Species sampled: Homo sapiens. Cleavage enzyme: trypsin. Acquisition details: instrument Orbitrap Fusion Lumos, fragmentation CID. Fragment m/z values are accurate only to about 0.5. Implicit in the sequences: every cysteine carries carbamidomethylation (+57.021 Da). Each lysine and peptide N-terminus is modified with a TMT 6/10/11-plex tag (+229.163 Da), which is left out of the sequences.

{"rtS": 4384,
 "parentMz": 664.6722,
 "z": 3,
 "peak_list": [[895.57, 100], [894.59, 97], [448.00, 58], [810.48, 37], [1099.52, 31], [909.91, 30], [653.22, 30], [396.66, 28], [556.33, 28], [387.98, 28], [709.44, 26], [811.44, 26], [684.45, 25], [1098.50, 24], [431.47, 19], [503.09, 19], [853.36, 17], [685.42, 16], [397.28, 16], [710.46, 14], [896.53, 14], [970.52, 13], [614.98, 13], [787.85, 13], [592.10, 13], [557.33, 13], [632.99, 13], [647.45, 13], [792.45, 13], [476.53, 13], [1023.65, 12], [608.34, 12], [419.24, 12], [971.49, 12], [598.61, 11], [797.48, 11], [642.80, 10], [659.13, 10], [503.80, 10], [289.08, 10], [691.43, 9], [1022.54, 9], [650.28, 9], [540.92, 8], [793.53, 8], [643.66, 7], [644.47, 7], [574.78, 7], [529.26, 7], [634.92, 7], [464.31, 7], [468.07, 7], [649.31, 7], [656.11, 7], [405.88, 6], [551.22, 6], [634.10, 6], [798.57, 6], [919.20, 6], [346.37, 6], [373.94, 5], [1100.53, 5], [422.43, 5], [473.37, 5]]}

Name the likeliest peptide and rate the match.
SFSGTTCQPIQHMLR (99%)

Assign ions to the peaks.
419.24 is y3; 448.00 is y7^2; 464.31 is b2; 540.92 is b8-H2O^2; 551.22 is b3; 556.33 is y4; 557.33 is y4 M+1; 592.10 is y9^2; 598.61 is b9^2; 608.34 is b4; 684.45 is y5; 691.43 is b5-H2O; 709.44 is b5; 710.46 is b5 M+1; 792.45 is b6-H2O; 793.53 is b6-H2O M+1; 797.48 is y6; 798.57 is y6 M+1; 810.48 is b6; 894.59 is y7; 909.91 is b14^2; 970.52 is b7; 1022.54 is y8; 1098.50 is b8

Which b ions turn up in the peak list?
b2, b3, b4, b5, b6, b7, b8, b9 and b14.